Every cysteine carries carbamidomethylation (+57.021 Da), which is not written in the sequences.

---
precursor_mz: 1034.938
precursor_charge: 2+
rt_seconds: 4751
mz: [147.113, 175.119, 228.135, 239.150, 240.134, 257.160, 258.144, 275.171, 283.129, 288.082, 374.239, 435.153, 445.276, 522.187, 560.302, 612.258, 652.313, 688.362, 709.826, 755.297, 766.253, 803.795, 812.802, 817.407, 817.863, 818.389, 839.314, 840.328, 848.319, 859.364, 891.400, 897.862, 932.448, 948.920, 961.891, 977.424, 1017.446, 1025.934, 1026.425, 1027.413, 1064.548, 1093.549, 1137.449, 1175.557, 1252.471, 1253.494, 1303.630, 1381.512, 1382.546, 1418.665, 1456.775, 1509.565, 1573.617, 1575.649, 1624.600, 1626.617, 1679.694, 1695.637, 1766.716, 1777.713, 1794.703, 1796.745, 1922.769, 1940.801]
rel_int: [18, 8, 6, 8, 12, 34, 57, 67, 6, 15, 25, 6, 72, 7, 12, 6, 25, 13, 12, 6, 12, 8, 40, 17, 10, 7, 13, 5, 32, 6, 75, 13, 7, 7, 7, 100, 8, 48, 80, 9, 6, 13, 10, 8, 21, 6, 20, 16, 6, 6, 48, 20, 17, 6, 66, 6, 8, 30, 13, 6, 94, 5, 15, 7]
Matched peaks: 147.113 y1 +K, 275.171 y2 +Q, 374.239 y3 +V, 445.276 y4 +A, 560.302 y5 +D, 688.362 y6 +Q, 817.407 y7 +E, 932.448 y8 +D, 1175.557 y10 +SR, 1303.630 y11 +Q, 652.313 y11^2, 1418.665 y12 +D, 709.826 y12^2, 817.863 y14^2 +SE, 891.400 y15^2 +F, 948.920 y16^2 +D, 977.424 y17^2 +G, 288.082 b3 +DGD, 435.153 b4 +F, 522.187 b5 +S, 766.253 b7 +ED, 1137.449 b10 +QSR, 1252.471 b11 +D, 1381.512 b12 +E, 1509.565 b13 +Q, 755.297 b13^2, 1624.600 b14 +D, 812.802 b14^2, 1695.637 b15 +A, 848.319 b15^2, 1794.703 b16 +V, 897.862 b16^2, 1922.769 b17 +Q, 961.891 b17^2, 257.160 y2-H2O, 258.144 y2-NH3, 803.795 b14-H2O^2, 839.314 b15-H2O^2, 1766.716 a16, 1025.934 parent-H2O^2, 1026.425 parent-NH3^2, 228.135 VQ internal
Putative peptide: DGDFSEDQSRDEQDAVQK (99%)
Modified residues: none | Formula: C82H125N25O38 | Theoretical neutral mass: 2067.8617 Da | Matched intensity: 85% | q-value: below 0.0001 | Residues whose order the peaks leave open: S9-R10

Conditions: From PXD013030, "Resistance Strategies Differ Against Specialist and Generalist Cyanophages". Conditions of this sample: organism: Synechococcus; treatment: cyanophage infection. Proteins were proteolysed with trypsin. Precursors were fragmented using HCD; instrument: Q Exactive.